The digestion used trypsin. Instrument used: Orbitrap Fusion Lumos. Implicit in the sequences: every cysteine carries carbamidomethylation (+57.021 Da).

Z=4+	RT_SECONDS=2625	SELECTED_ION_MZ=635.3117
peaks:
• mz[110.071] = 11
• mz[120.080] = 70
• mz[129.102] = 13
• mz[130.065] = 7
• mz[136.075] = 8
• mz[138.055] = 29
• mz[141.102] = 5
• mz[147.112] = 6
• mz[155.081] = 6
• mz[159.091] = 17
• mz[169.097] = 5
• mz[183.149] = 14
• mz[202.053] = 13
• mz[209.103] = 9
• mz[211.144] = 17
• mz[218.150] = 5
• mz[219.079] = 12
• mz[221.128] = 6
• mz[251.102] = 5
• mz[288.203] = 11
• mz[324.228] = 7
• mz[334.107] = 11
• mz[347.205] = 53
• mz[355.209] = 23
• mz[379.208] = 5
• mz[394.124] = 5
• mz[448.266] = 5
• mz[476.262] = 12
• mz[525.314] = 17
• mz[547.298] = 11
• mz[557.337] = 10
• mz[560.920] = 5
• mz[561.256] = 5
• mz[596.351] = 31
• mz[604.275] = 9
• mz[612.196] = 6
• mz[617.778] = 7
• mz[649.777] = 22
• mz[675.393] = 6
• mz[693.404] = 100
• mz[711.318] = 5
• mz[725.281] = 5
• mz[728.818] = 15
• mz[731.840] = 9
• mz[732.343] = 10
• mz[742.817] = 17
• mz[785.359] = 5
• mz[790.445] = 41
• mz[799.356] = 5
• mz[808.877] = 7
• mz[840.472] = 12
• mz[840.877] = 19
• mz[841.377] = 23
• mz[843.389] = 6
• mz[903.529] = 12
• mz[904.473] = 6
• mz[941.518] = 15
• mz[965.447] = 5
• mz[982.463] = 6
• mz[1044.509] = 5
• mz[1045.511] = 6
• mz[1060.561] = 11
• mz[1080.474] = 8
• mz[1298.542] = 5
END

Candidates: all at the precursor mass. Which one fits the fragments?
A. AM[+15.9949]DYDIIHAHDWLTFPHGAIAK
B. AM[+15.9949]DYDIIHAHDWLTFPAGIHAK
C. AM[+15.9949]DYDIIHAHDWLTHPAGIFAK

AM[+15.9949]DYDIIHAHDWLTFPAGIHAK, option B.

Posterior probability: 99%
Assigned peaks: 110.071 [Imm-H], 120.080 [Imm-F], 129.102 [y1-H2O], 136.075 [Imm-Y], 141.102 [int. PA-CO], 147.112 [y1], 155.081 [b2-CH4SO], 159.091 [Imm-W], 169.097 [int. PA], 209.103 [int. HA], 218.150 [y2], 219.079 [b2], 334.107 [b3], 347.205 [y7^2], 355.209 [y3], 379.208 [int. AGIH], 394.124 [int. DYD], 476.262 [int. PAGIH], 525.314 [y5], 547.298 [int. PAGIHA], 596.351 [y6], 612.196 [b5], 649.777 [b11^2], 693.404 [y7], 725.281 [b6], 742.817 [b12^2], 799.356 [b13^2], 840.472 [y8], 840.877 [b14-H2O^2], 841.377 [b14-H2O^2 13C], 941.518 [y9], 982.463 [b9-CH4SO], 1298.542 [b11]